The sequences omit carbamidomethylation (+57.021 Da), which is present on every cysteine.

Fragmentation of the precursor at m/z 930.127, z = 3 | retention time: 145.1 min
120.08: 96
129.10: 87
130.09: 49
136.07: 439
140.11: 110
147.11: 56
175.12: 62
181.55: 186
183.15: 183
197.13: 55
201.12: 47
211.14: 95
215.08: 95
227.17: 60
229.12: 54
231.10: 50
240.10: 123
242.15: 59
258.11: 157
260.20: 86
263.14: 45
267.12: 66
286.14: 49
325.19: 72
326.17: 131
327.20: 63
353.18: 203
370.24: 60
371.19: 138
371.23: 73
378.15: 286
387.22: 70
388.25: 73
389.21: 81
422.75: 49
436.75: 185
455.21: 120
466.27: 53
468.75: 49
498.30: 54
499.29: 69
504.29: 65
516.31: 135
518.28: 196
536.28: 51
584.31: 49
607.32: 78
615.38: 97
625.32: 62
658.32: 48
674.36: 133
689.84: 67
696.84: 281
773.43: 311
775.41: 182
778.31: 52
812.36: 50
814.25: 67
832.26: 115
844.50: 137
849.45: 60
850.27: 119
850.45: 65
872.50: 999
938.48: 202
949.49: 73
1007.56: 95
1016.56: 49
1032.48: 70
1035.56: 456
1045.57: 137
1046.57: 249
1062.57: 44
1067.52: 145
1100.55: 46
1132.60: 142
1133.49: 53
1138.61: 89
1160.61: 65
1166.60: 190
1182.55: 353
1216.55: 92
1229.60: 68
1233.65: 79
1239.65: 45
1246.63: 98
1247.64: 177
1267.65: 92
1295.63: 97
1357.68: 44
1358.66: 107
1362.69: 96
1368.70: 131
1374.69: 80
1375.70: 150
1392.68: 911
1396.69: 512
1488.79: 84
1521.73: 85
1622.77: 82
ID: K[+56.0262]RGFEVVYMTEPIDEYCVQQLK
Estimated confidence: probable, 90%
Not ruled out: none close
Modified residues: propionylation on K1 | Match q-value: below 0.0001 | Protein match: Heat shock protein HSP 90-beta (HSP90AB1, P08238) | Protein positions: 505-526 | Taxon: Homo sapiens
Peak identities:
* 147.11 = y1
* 260.20 = y2
* 388.25 = y3
* 516.31 = y4
* 615.38 = y5
* 775.41 = y6
* 938.48 = y7
* 1067.52 = y8
* 1182.55 = y9
* 1295.63 = y10
* 1392.68 = y11
* 696.84 = y11++
* 1521.73 = y12
* 1622.77 = y13
* 674.36 = b5
* 773.43 = b6
* 387.22 = b6++
* 872.50 = b7
* 436.75 = b7++
* 1035.56 = b8
* 518.28 = b8++
* 1166.60 = b9
* 1267.65 = b10
* 1396.69 = b11
* 129.10 = y1-H2O
* 130.09 = y1-NH3
* 370.24 = y3-H2O
* 371.23 = y3-NH3
* 498.30 = y4-H2O
* 499.29 = y4-NH3
* 625.32 = b10-H2O++
* 689.84 = b11-H2O++
* 844.50 = a7
* 1007.56 = a8
* 1138.61 = a9
* 1239.65 = a10
* 1368.70 = a11
* 183.15 = int PI-CO
* 201.12 = int EV-CO
* 211.14 = int PI
* 229.12 = int EV
* 231.10 = int TE
* 242.15 = int QL
* 263.14 = int VY
* 326.17 = int PID
* 455.21 = int EPID
* 778.31 = int PIDEYC
* 120.08 = imm(F)
* 136.07 = imm(Y)

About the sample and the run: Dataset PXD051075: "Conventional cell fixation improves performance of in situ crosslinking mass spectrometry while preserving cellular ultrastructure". The study's record names Escherichia coli and Homo sapiens. Recorded for this sample: strain: A549; material: cells; treatment: 4% formaldehyde fixation; dose: 1 mM labeling reagent; time: 30 min labeling; medium: Ham's F-12K with 10% FBS. The peptides come from proteins digested with trypsin. For these measurements the instrument was Orbitrap Eclipse and fragmentation was done by HCD.